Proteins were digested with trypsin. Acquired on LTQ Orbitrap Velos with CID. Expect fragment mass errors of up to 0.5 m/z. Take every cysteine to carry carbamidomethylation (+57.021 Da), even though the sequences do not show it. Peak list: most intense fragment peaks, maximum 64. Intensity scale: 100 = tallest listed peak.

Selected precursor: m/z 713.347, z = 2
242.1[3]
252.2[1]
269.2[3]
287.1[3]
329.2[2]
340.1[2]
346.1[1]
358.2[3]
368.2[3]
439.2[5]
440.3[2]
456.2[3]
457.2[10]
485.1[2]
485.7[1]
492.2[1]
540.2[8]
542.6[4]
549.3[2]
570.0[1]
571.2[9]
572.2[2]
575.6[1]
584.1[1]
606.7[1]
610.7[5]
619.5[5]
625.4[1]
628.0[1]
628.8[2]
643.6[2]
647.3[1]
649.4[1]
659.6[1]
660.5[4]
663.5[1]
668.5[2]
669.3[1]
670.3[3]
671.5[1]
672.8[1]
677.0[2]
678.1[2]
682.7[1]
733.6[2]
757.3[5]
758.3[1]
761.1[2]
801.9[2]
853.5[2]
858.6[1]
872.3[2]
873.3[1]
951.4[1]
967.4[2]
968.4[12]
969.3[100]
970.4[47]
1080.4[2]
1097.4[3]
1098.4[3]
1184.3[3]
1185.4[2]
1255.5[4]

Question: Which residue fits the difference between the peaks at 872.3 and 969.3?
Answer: Here the gap is 97.0, a match for proline (P) with its residue mass of 97.1.

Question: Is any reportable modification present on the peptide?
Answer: Yes, the peptide carries a heavy SILAC label on R14.

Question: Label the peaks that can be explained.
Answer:
969.3: y9
457.2: b5
571.2: y5
540.2: y10-H2O++
757.3: y7
1255.5: y12
670.3: y6
456.2: y4
1097.4: y10
242.1: b3
1098.4: y10 iso1
368.2: y3-NH3
485.1: y9++
872.3: y8
1080.4: y10-NH3
572.2: y5 iso1
873.3: y8 iso1
758.3: y7 iso1

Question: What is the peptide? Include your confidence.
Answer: AVASQPDSVDAAER[+10.0083]
ID confidence: very strong, 99%

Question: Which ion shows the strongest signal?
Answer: That's y9 at m/z 969.3, in other words the last 9 residues (PDSVDAAER), charge 1+.